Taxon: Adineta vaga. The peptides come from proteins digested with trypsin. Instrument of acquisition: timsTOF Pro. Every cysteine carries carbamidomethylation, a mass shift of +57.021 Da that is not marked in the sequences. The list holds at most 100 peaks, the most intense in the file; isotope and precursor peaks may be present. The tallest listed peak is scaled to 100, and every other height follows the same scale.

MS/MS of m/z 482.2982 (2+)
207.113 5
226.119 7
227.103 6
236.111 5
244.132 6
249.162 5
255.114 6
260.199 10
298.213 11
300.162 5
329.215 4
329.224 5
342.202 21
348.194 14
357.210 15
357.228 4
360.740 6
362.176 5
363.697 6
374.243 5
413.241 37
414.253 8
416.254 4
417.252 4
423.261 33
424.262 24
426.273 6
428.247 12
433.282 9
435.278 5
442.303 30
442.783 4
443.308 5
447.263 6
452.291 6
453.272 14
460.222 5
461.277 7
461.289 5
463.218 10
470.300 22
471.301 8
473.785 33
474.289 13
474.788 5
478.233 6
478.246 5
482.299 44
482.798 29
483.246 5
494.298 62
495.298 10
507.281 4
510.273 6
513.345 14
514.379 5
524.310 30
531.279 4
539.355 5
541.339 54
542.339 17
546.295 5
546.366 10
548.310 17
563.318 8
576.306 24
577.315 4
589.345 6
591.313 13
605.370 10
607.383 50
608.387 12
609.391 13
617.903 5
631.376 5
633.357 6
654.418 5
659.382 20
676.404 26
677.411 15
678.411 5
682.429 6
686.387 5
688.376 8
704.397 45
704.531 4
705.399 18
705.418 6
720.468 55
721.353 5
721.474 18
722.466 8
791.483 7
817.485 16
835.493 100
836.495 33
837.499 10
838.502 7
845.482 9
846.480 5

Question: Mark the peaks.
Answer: 835.493 y7; 494.298 y4; 720.468 y6; 541.339 b5; 607.383 y5; 704.397 b6; 482.299 precursor^2+; 413.241 int DLIA; 836.495 y7 isotope; 423.261 y3; 473.785 precursor-NH3^2+; 524.310 b5-NH3; 442.303 a4; 482.798 precursor^2+ isotope; 676.404 a6; 470.300 b4; 342.202 int DLI; 705.399 b6 isotope; 721.474 y6 isotope; 542.339 b5 isotope; 817.485 b7; 357.210 b3; 677.411 a6 isotope; 453.272 b4-NH3; 348.194 int IAY; 513.345 a5; 474.289 precursor-NH3^2+ isotope; 608.387 y5 isotope; 298.213 int LIA; 260.199 y2; 837.499 y7 2nd isotope; 495.298 y4 isotope; 471.301 b4 isotope; 226.119 b2-H2O; 461.277 int LIAY; 838.502 y7 3rd isotope; 360.740 y6^2+; 227.103 b2-NH3; 452.291 b4-H2O; 244.132 b2; 443.308 a4 isotope; 678.411 a6 2nd isotope; 686.387 b6-H2O; 474.788 precursor-NH3^2+ 2nd isotope; 329.215 a3

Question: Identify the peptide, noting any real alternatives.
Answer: KDLIAYLK
Est. probability: 99%
Also possible: none